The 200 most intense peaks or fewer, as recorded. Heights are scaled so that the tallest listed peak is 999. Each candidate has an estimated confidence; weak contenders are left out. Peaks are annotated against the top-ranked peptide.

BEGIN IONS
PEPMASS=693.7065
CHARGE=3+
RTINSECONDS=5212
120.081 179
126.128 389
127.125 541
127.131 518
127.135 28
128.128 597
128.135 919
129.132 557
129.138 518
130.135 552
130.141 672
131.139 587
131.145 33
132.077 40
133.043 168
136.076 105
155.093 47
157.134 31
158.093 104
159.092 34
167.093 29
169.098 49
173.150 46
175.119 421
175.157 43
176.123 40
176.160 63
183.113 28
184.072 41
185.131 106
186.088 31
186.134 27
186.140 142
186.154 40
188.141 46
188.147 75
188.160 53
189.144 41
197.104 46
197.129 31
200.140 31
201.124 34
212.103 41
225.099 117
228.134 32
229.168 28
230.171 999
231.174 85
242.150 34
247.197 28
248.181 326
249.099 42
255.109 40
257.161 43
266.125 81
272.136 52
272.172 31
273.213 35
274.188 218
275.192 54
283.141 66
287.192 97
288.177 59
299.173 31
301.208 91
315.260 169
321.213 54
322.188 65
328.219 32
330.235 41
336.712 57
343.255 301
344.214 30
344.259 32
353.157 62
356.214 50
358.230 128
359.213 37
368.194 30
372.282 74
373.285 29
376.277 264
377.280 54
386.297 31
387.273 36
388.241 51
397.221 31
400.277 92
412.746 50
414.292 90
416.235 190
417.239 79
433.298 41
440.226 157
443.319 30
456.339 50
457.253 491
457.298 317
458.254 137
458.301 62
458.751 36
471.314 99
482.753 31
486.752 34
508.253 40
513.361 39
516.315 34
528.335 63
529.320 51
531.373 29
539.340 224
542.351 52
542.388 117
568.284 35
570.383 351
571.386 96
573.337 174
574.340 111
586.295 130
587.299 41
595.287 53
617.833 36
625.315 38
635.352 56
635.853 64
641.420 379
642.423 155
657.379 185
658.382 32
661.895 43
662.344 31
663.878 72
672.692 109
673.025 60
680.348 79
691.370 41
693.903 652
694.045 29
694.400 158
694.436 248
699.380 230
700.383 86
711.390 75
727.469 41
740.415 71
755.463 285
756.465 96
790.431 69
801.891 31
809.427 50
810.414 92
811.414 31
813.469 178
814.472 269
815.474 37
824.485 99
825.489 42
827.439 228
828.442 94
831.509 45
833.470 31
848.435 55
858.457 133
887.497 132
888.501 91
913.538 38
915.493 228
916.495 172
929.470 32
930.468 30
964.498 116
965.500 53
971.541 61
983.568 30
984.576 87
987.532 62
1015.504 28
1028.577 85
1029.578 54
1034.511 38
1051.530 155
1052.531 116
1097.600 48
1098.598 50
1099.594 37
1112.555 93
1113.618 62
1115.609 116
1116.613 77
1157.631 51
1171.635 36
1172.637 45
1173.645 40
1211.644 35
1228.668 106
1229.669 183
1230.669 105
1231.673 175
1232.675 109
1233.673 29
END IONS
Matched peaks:
y1 +R	175.119
y4 +PAN	457.253
y5 +E	586.295
y6 +I	699.380
y7 +Q	827.439
y8 +H	964.498
y8(2+)	482.753
y9 +S	1051.530
b1 +(+229.16)-I	343.255
b2 +N	457.298
b3 +L	570.383
b4 +A	641.420
b5 +N	755.463
b6 +C(+57.02)	915.493
b7 +I	1028.577
b8 +S	1115.609
y1-NH3	158.093
y2-NH3	272.136
y4-NH3	440.226
y5-H2O	568.284
y7-H2O	809.427
y7-NH3	810.414
y9-NH3	1034.511
b8-H2O	1097.600
b9-H2O(2+)	617.833
a1	315.260
a3	542.388
a5	727.469
a6	887.497
int PAN	283.141
int NLA	299.173
int SHQ	353.157
int HQIE	508.253
Imm-C(cam)	133.043
intact tag	230.171
reporter	126.128
reporter	127.125
reporter	127.131
reporter	127.135
reporter	128.128
reporter	128.135
reporter	129.132
reporter	129.138
reporter	130.135
reporter	130.141
reporter	131.139
reporter	131.145
y1 13C	176.123
intact tag 13C	231.174
b1 13C	344.259
y4 13C	458.254
b2 13C	458.301
b3 13C	571.386
y5 13C	587.299
b4 13C	642.423
y6 13C	700.383
b5 13C	756.465
y7-NH3 13C	811.414
y7 13C	828.442
a6 13C	888.501
b6 13C	916.495
y8 13C	965.500
b7 13C	1029.578
y9 13C	1052.531
b8-H2O 13C	1098.598
b8-H2O 13C2	1099.594
b8 13C	1116.613
Interpretation: (+229.16)-INLANC(+57.02)ISHQIEPANR [high, 99%]
Modifications: a TMT 6/10/11-plex tag on the N-terminus and carbamidomethylation on C6
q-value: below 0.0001
Source protein: Anillin (Anln, Q8K298)
Residues: 1029-1044
Protein's organism: Mus musculus
Probable second peptide in the scan: (+229.16)-GIAGLGDVAEVR [z=2] - y2 274.188, b2 400.277, b3 471.314, b4 528.335, y5 573.337, b7 813.469

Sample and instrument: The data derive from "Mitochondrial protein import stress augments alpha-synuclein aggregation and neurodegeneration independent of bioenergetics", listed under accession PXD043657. Taxonomy: Mus musculus. Recorded for this sample: material: spinal cord, Triton X-100 insoluble fraction; extract: 0.5% Triton X-100 insoluble fraction. The proteins were cleaved with trypsin. Acquired on Orbitrap Fusion Lumos.